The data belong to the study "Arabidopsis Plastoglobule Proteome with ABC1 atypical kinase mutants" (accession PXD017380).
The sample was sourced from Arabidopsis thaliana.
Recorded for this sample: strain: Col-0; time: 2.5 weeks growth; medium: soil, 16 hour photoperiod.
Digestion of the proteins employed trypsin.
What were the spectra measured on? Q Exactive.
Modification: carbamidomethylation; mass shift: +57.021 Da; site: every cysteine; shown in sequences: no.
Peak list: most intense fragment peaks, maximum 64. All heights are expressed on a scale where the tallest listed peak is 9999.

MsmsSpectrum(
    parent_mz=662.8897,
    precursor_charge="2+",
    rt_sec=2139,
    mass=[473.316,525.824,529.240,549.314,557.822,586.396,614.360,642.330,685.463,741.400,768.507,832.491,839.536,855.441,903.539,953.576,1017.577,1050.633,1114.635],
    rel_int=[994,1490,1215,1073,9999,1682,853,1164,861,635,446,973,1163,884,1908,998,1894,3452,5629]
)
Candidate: PLPNAM(ox)VLVNLK
Estimated confidence: 99%
Calculated monoisotopic mass: 1323.7584 Da
Mass error: +4.8 ppm
Explained intensity: 90%
Cleavages seen: 8 of 11
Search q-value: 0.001
Annotation: y4 = 473.316; y5 = 586.396; y6 = 685.463; y7 = 832.491; y8 = 903.539; y9 = 1017.577; y10 = 1114.635; y10++ = 557.822; y11++ = 614.360; y7-CH4SO = 768.507; y8-CH4SO = 839.536; y10-CH4SO = 1050.633; y10-CH4SO++ = 525.824; y10-NH3++ = 549.314; int(PNAM(ox)VL) = 642.330